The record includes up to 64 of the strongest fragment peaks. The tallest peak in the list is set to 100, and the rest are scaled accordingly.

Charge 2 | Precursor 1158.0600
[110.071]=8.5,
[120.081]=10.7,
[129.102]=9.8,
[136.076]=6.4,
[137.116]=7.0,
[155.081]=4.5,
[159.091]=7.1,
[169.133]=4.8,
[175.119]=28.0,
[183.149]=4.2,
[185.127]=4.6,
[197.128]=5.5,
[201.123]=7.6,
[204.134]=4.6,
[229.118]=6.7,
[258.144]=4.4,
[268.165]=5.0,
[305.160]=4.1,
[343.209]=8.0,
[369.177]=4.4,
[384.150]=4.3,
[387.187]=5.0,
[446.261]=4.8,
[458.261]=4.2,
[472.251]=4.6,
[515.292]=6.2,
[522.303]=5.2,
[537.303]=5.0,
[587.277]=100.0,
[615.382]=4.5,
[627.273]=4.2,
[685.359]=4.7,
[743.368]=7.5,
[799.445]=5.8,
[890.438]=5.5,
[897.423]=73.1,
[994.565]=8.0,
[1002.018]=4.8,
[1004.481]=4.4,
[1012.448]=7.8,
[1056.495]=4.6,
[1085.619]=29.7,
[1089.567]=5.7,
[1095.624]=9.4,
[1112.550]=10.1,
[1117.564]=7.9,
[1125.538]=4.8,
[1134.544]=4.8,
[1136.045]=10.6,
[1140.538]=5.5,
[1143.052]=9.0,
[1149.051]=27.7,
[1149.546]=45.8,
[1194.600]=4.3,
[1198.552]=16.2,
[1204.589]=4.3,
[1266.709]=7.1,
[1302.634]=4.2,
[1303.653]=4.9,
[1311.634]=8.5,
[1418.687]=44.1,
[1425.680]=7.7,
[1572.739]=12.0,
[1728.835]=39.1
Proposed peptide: SVREDGVFNISVDNTC[Carbamidomethyl]SLFR (99%)
Molecular formula: C98H155N29O34S
Precursor mass error: +1.8 ppm
Share of listed intensity explained: 67%
Bonds covered: 12 of 19
Protein match: GMP synthase [glutamine-hydrolyzing] (GMPS, P49915)
Position in protein: 122-141
Organism: Homo sapiens
Stretches of unproven order: S1-R3, G6-V7, N14-C16, S17-F19
Fragment matches: {"120.081": "immonium F", "175.119": "y(1)", "201.123": "int. IS", "305.160": "y(2)-NH3", "343.209": "b(3)", "472.251": "b(4)", "522.303": "y(4)", "587.277": "b(5)", "627.273": "b(6)-NH3", "743.368": "b(7)", "890.438": "b(8)", "897.423": "y(7)", "1004.481": "b(9)", "1012.448": "y(8)", "1056.495": "y(18)-NH3++", "1089.567": "a(10)", "1117.564": "b(10)", "1149.051": "prec-H2O++", "1149.546": "prec-NH3++", "1198.552": "y(10)", "1204.589": "b(11)", "1303.653": "b(12)", "1311.634": "y(11)", "1418.687": "b(13)", "1425.680": "y(12)", "1572.739": "y(13)", "1728.835": "y(15)"}

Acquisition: Sample species: Homo sapiens. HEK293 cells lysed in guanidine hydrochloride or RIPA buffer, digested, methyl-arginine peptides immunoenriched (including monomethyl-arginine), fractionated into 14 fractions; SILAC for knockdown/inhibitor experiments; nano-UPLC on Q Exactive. The proteins had been digested by trypsin. Fragmentation: HCD.